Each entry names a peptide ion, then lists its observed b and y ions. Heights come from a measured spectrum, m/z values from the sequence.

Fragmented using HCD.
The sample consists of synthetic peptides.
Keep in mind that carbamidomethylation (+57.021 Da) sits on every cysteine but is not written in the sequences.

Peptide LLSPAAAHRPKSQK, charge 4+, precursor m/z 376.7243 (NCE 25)
147.113;860 "y1",227.175;1407 "b2",362.203;463 "y3",397.563;9999 "y11³⁺",426.574;6025 "y12³⁺",
440.759;1122 "y7²⁺",476.278;1072 "y8²⁺",511.796;2522 "y9²⁺",547.315;3979 "y10²⁺",587.351;534 "y5",
595.841;5336 "y11²⁺",639.357;1204 "y12²⁺"

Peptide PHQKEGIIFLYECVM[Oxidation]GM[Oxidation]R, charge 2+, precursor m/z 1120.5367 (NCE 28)
175.119;868 "y1",235.119;9999 "b2",363.178;6586 "b3",379.176;766 "y3",491.272;4133 "b4",
620.315;3466 "b5",677.337;1285 "b6",785.310;987 "y6",790.421;7460 "b7",903.505;7294 "b8",
914.353;1166 "y7",1003.481;7299 "y16²⁺",1050.573;4926 "b9",1072.010;5004 "y17²⁺",1077.416;5566 "y8",
1163.657;3650 "b10",1190.500;3469 "y9",1337.569;4477 "y10",1450.653;5273 "y11",1620.758;1177 "y13"

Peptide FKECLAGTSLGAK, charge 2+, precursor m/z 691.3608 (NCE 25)
147.113;932 "y1",218.150;486 "y2",275.171;885 "y3",276.171;5566 "b2",388.255;538 "y4",
405.213;2455 "b3",475.287;729 "y5",553.779;153 "y11²⁺",565.244;774 "b4",576.335;393 "y6",
617.827;4162 "y12²⁺",633.357;3708 "y7",678.328;1830 "b5",704.394;5136 "y8",749.365;1727 "b6",
806.387;454 "b7",817.478;2386 "y9",907.434;323 "b8",977.508;4209 "y10",994.466;203 "b9",
1106.551;9999 "y11",1107.550;5473 "b10",1164.572;530 "b11",1235.609;767 "b12"

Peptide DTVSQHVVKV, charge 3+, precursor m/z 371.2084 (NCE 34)
118.086;4025 "y1",173.128;6015 "y3²⁺",217.082;5097 "b2",222.663;104 "y4²⁺",246.181;8617 "y2",
291.192;3132 "y5²⁺",345.250;3520 "y3",355.221;688 "y6²⁺",398.737;9999 "y7²⁺",444.318;1811 "y4",
448.272;2251 "y8²⁺",497.769;86 "b9²⁺",581.377;3667 "y5",709.436;456 "y6",796.468;2710 "y7"

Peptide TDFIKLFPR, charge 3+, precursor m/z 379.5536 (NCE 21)
136.589;70 "y2²⁺",175.119;189 "y1",210.124;101 "y3²⁺",217.082;2374 "b2",266.666;148 "y4²⁺",
272.172;1804 "y2",303.168;28 "b5²⁺",330.713;1949 "y5²⁺",359.710;39 "b6²⁺",364.150;479 "b3",
387.255;1620 "y6²⁺",419.240;1787 "y3",433.245;36 "b7²⁺",460.789;9999 "y7²⁺",477.234;138 "b4",
518.303;9189 "y8²⁺",532.324;2553 "y4",605.329;63 "b5",660.419;1971 "y5",718.413;161 "b6",
773.503;207 "y6"

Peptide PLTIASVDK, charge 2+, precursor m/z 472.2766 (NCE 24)
147.113;632 "y1",211.144;5429 "b2",262.140;519 "y2",312.192;1420 "b3",361.208;187 "y3",
367.208;74 "y7²⁺",423.750;123 "y8²⁺",425.276;354 "b4",448.240;679 "y4",496.313;282 "b5",
519.277;1666 "y5",583.345;123 "b6",632.361;1653 "y6",733.409;9999 "y7",797.440;299 "b8",
846.493;1848 "y8"

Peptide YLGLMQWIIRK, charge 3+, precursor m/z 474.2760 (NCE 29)
147.113;1099 "y1",277.155;1510 "b2",303.214;465 "y2",416.298;851 "y3",487.784;1226 "y7²⁺",
529.382;1708 "y4",544.326;683 "y8²⁺",572.837;9999 "y9²⁺",629.379;2746 "y10²⁺",715.461;1538 "y5",
843.520;1534 "y6",974.560;568 "y7"

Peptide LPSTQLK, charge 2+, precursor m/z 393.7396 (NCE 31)
147.113;687 "y1",211.144;498 "b2",260.197;426 "y2",337.198;9999 "y6²⁺",388.255;182 "y3",
489.303;887 "y4",527.282;534 "b5",576.335;4157 "y5",673.388;4382 "y6"

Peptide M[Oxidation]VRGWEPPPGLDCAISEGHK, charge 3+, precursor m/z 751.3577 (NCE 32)
147.113;428 "y1",284.172;256 "y2",323.660;330 "b5²⁺",341.193;574 "y3",388.181;1581 "b6²⁺",
436.708;3415 "b7²⁺",451.213;259 "y8²⁺",470.236;298 "y4",485.234;947 "b8²⁺",557.268;1606 "y5",
562.271;238 "b10²⁺",565.269;139 "y10²⁺",618.813;180 "b11²⁺",642.306;856 "y12²⁺",646.313;1404 "b5",
670.352;707 "y6",690.832;2927 "y13²⁺",739.359;1980 "y14²⁺",741.389;677 "y7",775.356;9999 "b6",
872.408;1177 "b7",901.420;1016 "y8",1016.447;1352 "y9",1123.535;336 "b10",1129.531;328 "y10",
1186.552;845 "y11",1283.605;3547 "y12",1380.658;806 "y13"

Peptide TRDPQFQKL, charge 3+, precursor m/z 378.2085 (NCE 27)
129.582;26 "b2²⁺",132.102;408 "y1",187.095;801 "b3²⁺",235.622;169 "b4²⁺",258.156;677 "b2",
260.197;3274 "y2",268.166;340 "y4²⁺",299.651;532 "b5²⁺",373.183;9999 "b3",373.185;9999 "b6²⁺",
380.721;560 "y6²⁺",388.255;902 "y3",470.236;1219 "b4",516.285;122 "y8²⁺",535.324;3205 "y4",
598.294;2210 "b5",663.382;162 "y5",745.363;205 "b6",760.435;28 "y6",873.421;234 "b7"